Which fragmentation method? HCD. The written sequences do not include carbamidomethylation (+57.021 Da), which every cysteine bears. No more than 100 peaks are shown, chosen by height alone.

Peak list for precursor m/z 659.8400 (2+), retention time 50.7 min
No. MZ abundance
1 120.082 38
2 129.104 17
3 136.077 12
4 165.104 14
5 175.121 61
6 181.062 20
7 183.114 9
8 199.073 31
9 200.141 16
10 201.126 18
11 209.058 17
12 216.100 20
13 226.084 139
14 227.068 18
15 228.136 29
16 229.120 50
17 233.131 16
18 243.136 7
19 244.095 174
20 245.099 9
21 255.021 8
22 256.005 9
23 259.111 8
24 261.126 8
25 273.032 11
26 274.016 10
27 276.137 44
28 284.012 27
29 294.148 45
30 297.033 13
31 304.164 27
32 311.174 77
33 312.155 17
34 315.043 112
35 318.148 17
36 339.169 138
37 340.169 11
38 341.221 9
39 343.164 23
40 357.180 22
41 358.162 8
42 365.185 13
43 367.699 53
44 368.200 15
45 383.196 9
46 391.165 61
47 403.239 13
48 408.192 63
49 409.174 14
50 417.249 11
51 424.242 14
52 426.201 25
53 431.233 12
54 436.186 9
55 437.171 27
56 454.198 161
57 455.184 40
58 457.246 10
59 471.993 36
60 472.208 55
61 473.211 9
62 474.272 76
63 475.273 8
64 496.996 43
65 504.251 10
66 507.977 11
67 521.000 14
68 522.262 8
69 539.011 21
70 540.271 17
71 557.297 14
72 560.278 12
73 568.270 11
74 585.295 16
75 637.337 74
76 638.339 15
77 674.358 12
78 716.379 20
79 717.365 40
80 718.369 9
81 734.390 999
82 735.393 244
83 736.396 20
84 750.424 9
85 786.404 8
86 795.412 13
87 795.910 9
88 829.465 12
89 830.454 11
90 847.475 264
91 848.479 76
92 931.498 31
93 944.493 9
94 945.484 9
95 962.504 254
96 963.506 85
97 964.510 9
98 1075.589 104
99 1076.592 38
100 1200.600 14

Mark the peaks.
175.121 y1, 304.164 y2, 417.249 y3, 474.272 y4, 637.337 y5, 734.390 y6, 367.699 y6²⁺, 847.475 y7, 424.242 y7²⁺, 962.504 y8, 1075.589 y9, 244.095 b2, 357.180 b3, 472.208 b4, 585.295 b5, 457.246 y4-NH3, 716.379 y6-H2O, 717.365 y6-NH3, 829.465 y7-H2O, 830.454 y7-NH3, 944.493 y8-H2O, 945.484 y8-NH3, 226.084 b2-H2O, 227.068 b2-NH3, 339.169 b3-H2O, 454.198 b4-H2O, 455.184 b4-NH3, 568.270 b5-NH3, 216.100 a2, 557.297 a5, 200.141 internal NL-CO, 201.126 internal LD-CO, 228.136 internal NL, 229.120 internal LD, 233.131 internal PY-CO, 243.136 internal LE, 261.126 internal PY, 318.148 internal PYG, 343.164 internal NLD, 431.233 internal LPYG, 560.278 internal PYGLE, 136.077 immonium Y, 245.099 b2+i, 368.200 y6²⁺+i, 473.211 b4+i, 475.273 y4+i, 638.339 y5+i, 718.369 y6-NH3+i, 735.393 y6+i, 736.396 y6+2i, 848.479 y7+i, 963.506 y8+i, 964.510 y8+2i, 1076.592 y9+i

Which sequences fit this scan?
ENLDLPYGLER
Match probability: 0.99

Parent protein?
Peptidyl-prolyl cis-trans isomerase FKBP4 (FKBP4, Q02790), residues 196 to 206.

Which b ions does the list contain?
b2, b3, b4 and b5.

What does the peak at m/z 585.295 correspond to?
Ion b5 is the peak at m/z 585.295: the first 5 residues (ENLDL), charge 1+.

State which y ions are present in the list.
y1, y2, y3, y4, y5, y6, y7, y8 and y9.